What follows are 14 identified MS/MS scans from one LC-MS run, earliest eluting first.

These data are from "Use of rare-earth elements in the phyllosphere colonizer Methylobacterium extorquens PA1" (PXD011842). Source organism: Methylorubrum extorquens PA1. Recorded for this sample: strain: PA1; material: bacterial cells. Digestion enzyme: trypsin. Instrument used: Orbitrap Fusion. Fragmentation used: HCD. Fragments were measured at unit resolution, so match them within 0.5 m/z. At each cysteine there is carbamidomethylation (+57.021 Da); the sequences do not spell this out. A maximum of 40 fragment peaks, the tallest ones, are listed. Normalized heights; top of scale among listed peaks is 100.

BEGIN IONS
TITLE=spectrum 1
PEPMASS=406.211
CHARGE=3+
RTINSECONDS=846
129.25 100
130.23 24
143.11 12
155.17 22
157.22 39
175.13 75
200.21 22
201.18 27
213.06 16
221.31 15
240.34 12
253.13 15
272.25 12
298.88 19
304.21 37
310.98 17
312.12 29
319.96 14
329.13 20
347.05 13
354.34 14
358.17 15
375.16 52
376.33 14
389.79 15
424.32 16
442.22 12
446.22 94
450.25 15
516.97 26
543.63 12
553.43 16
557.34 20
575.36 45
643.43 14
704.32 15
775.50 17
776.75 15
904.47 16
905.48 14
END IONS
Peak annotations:
175.13: y1
304.21: y2
358.17: y3-17
375.16: y3
376.33: y3 isotope
424.32: b4-18
442.22: b4
446.22: y4
516.97: y9(2+)
557.34: y5-18
575.36: y5
704.32: y6
775.50: y7
904.47: y8
Interpretation: LAKEAEEAAER [secure]

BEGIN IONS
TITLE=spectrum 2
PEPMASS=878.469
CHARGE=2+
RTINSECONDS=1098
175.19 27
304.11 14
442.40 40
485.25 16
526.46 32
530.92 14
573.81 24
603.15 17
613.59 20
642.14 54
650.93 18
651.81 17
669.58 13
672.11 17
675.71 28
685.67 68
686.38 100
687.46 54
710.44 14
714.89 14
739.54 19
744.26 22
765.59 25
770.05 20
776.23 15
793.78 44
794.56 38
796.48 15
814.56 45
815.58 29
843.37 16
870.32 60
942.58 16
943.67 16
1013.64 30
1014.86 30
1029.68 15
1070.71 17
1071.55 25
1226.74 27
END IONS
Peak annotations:
175.19: y1
304.11: y2
613.59: y11(2+)
642.14: y12(2+)
685.67: y13(2+)
686.38: y6
687.46: y6 isotope
793.78: y15(2+)
796.48: y7-18 or b9-18
814.56: y7
815.58: y7 isotope
870.32: precursor-17(2+)
942.58: y8 or b10
1013.64: y9
1070.71: b11
Interpretation: AVSESGPDAKKPTALER [secure]

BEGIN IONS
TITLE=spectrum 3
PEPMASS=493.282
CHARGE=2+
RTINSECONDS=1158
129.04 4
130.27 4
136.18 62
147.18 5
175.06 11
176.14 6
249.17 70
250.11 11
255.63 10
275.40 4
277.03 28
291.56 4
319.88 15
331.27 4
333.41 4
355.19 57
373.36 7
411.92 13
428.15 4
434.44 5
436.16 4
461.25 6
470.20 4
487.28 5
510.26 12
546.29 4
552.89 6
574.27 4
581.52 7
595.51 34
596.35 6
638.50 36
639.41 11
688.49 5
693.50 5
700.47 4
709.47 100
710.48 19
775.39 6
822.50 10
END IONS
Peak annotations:
175.06: y1
249.17: a2
255.63: y4(2+)
277.03: b2
319.88: y6(2+)
355.19: y7(2+) or y3-18
373.36: y3
411.92: y8(2+)
510.26: y4
581.52: y5
638.50: y6
639.41: y6 isotope
709.47: y7
710.48: y7 isotope
822.50: y8
Interpretation: YLAGAHVVR [secure]

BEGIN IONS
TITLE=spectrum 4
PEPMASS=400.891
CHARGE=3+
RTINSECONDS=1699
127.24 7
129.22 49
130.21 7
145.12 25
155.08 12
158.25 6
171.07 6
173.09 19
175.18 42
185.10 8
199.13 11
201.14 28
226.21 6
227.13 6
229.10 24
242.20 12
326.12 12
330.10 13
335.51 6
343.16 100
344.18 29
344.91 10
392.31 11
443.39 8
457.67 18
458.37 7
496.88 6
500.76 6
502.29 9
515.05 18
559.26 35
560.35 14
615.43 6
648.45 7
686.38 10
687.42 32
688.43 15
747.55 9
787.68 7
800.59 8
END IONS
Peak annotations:
145.12: a2
155.08: b2-18
173.09: b2
175.18: y1
201.14: b4(2+)
229.10: y2-17
326.12: y3-17
343.16: y3
457.67: y8(2+)
458.37: y4
515.05: y9(2+)
559.26: y5
560.35: y5 isotope
687.42: y6
688.43: y6 isotope
800.59: y7
Interpretation: ATDLLKTDPAR [secure]

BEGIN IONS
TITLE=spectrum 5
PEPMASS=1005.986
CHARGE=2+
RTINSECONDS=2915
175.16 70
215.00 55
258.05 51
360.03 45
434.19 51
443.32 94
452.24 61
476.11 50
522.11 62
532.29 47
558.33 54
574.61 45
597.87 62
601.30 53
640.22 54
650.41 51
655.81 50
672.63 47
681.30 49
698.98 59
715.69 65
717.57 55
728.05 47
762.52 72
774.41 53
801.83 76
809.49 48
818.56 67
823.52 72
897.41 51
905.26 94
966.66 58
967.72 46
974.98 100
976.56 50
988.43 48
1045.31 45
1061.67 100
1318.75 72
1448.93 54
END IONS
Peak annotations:
175.16: y1 or a2
774.41: y6
905.26: y15(2+)
1061.67: y9
1318.75: y11
Interpretation: SDTFIEKESSINEQIDR [probable]

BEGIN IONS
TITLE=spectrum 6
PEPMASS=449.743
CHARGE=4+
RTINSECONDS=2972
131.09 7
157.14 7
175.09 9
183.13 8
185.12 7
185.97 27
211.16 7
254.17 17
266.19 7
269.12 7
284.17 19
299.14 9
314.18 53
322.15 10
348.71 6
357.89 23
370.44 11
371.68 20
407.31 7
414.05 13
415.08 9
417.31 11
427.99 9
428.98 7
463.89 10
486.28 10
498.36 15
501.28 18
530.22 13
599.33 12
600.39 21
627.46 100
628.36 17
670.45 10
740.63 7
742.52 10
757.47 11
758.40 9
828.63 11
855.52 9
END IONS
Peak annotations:
183.13: a2
211.16: b2
266.19: y2-18
284.17: y2
314.18: y9(3+)
486.28: y4
599.33: y5
670.45: y6
757.47: y7
855.52: b8
Interpretation: IPYTHSGVLASALAMHK [secure]

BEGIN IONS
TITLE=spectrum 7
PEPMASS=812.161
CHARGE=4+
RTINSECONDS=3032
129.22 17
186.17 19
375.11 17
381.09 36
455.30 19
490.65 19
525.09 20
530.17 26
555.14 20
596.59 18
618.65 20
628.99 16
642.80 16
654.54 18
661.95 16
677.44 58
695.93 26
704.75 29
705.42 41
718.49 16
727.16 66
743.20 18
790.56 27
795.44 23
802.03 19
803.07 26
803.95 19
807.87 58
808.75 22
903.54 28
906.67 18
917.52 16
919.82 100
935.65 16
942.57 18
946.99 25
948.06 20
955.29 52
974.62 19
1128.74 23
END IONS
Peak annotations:
490.65: b10(2+)
555.14: b11(2+)
628.99: y10(2+)
677.44: y11(2+)
704.75: b14(2+)
795.44: b8
807.87: precursor-18(4+)
903.54: b18(2+)
917.52: b26(3+)
919.82: y16(2+)
946.99: b19(2+)
955.29: y17(2+)
1128.74: y9
Interpretation: TNARPSPALAETKAPANDSPQDFEKLTGYR [probable]

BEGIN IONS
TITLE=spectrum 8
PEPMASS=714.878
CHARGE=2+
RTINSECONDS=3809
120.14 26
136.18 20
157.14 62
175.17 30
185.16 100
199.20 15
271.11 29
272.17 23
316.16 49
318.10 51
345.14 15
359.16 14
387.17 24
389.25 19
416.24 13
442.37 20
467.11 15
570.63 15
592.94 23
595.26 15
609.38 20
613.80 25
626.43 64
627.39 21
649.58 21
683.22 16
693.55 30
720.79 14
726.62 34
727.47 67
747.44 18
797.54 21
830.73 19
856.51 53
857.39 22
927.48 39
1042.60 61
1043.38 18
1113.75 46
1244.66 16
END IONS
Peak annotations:
157.14: a2 or y1-18
175.17: y1
185.16: b2
271.11: y2-17
316.16: b3
345.14: y3
359.16: a4
387.17: b4
416.24: y4
609.38: y6-17
613.80: y12-18(2+)
626.43: y6
627.39: y6 isotope
727.47: y7
856.51: y8
857.39: y8 isotope
927.48: y9
1042.60: y10
1113.75: y11
1244.66: y12
Interpretation: AIMADAETPIAGLR [secure]

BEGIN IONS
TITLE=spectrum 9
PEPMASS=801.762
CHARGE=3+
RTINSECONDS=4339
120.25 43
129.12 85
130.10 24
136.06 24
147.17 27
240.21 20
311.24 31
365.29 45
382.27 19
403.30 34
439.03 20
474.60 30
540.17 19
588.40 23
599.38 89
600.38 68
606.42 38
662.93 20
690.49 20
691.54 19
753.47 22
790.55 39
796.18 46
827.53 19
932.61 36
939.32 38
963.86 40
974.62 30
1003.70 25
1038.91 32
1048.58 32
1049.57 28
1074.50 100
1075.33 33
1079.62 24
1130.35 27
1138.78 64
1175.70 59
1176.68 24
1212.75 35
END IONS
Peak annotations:
120.25: immonium F
129.12: y1-18 or b2(2+)
136.06: immonium Y
147.17: y1
311.24: b3-17
365.29: y3
439.03: y8(2+)
540.17: b9(2+)
606.42: y11(2+)
662.93: y12(2+)
796.18: precursor-18(3+)
932.61: b8
963.86: b17(2+)
1038.91: y18(2+)
1048.58: y10
1074.50: y19(2+)
1079.62: b9
Interpretation: KQAEAYLQFLYGDKAQAIFAK [secure]

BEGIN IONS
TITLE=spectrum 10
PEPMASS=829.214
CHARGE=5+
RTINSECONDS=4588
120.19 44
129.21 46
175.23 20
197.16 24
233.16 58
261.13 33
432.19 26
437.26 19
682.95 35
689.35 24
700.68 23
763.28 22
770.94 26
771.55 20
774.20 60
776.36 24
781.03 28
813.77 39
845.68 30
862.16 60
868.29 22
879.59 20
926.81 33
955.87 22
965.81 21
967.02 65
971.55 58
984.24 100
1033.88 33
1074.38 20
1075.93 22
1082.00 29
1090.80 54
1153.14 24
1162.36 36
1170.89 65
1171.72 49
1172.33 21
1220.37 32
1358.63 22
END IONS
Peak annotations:
120.19: immonium F
175.23: y1
233.16: a2
261.13: b2
437.26: y3
682.95: y12(2+)
689.35: y19(3+)
770.94: b14(2+)
776.36: y14(2+)
781.03: y21(3+)
813.77: y22(3+)
862.16: y16(2+) or y23-18(3+)
868.29: y23(3+)
971.55: y26(3+)
984.24: y18(2+)
1033.88: y19(2+)
1090.80: y20(2+)
1170.89: y21(2+)
1220.37: y22(2+)
Interpretation: LFQQLGLMTAKPVLYVCNVDEGDADKGNDKSQAVFDR [probable]

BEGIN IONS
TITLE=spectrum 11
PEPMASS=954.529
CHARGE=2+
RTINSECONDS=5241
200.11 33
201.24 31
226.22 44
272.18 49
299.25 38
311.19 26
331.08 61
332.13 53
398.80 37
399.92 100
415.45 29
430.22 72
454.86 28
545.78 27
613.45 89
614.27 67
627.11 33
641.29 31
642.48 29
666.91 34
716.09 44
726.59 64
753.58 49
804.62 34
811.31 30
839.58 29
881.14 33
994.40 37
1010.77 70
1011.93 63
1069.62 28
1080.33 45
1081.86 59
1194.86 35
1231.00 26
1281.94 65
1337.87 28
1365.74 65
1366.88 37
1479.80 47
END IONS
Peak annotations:
272.18: y2
331.08: b3
430.22: b4
613.45: y7
726.59: y8
839.58: y9
1010.77: y11
1069.62: b11
1081.86: y12
1194.86: y13
1365.74: y15
1366.88: y15 isotope
Interpretation: MAQVLGNLAGNLIGGVGAPR [secure]

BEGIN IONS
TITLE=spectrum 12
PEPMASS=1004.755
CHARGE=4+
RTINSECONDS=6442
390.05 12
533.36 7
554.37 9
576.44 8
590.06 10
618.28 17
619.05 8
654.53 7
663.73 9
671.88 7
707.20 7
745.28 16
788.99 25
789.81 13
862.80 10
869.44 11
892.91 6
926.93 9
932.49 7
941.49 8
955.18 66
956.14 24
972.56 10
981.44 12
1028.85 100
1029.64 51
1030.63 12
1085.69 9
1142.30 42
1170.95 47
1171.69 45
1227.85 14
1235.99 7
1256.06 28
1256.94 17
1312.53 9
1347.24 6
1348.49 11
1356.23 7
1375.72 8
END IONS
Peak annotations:
390.05: y3
554.37: b11(2+)
576.44: y5
590.06: b12(2+)
618.28: a7 or b13(2+)
671.88: y13(2+)
707.20: y14(2+)
788.99: y15(2+)
955.18: y18(2+)
981.44: b21(2+)
1028.85: y19(2+)
1142.30: y21(2+)
1170.95: y22(2+)
1256.06: y24(2+)
1312.53: y25(2+)
1375.72: b15-18
Interpretation: YIGAGLACLGMAGASIGLGNLFGQFYAGALRNPSAADSQR [probable]

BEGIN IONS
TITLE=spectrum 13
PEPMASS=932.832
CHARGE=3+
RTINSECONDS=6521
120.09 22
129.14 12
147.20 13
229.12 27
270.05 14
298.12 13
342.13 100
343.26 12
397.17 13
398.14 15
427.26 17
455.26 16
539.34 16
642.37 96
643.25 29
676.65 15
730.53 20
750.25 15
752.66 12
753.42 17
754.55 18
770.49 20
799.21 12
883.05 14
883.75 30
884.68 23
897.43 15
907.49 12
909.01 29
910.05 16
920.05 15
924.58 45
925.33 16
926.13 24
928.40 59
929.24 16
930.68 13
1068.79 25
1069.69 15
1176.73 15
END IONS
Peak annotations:
120.09: immonium F
129.14: y1-18
147.20: y1
229.12: b2
342.13: b3
427.26: a4
455.26: b4
642.37: y6
643.25: y6 isotope
753.42: y7-17
770.49: y7
Interpretation: IDIIPWSEDQATFIVNALQPAEVVK [probable]

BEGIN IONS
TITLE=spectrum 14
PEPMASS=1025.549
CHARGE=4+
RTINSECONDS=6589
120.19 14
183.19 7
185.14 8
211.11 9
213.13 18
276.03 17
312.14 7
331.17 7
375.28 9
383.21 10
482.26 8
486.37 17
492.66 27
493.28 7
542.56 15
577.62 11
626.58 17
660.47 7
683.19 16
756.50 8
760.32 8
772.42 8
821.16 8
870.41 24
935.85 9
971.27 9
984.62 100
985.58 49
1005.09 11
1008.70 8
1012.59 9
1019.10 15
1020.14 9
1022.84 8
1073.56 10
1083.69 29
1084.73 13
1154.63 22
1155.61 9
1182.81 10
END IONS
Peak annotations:
120.19: immonium F
185.14: a2
213.13: b2
312.14: b3
331.17: y3
383.21: b4
482.26: b5
542.56: b10(2+) or y10(2+)
626.58: b12(2+)
683.19: b13(2+)
756.50: b14(2+)
772.42: y7
984.62: y9
985.58: y9 isotope
1083.69: y10 or b10
1154.63: b11
1155.61: b11 isotope
1182.81: y11
Interpretation: VIVAVNKDEDAPIFQVADYGLVGDLFQVVPDLQAEIAK [probable]